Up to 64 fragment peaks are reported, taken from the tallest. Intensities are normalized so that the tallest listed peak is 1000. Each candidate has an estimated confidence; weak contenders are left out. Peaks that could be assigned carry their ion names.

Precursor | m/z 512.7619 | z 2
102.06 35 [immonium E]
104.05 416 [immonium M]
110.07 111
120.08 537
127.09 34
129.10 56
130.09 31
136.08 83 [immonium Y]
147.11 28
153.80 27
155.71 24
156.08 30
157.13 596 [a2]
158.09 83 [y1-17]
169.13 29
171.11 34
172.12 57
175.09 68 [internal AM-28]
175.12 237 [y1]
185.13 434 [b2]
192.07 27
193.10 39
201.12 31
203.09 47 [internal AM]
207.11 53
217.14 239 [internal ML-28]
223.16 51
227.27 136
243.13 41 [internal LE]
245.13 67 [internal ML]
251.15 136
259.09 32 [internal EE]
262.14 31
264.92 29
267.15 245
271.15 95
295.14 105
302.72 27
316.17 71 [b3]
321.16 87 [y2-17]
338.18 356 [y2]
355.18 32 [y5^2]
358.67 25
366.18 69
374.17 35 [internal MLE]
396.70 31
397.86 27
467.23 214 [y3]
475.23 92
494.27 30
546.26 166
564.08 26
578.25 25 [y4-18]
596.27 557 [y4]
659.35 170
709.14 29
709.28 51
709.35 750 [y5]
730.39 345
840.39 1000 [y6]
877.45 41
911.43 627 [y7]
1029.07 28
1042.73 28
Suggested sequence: LAMLEEYR
Confidence in the match: near certain, 99%
Precursor mass error: +3.2 ppm | Matched intensity: 66% | Cleavages seen: 7 of 7 | Measured neutral mass: 1023.509 Da | Specificity: one end was not made by the enzyme

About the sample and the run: Protein digestion was performed with trypsin. Fragmentation was carried out by HCD.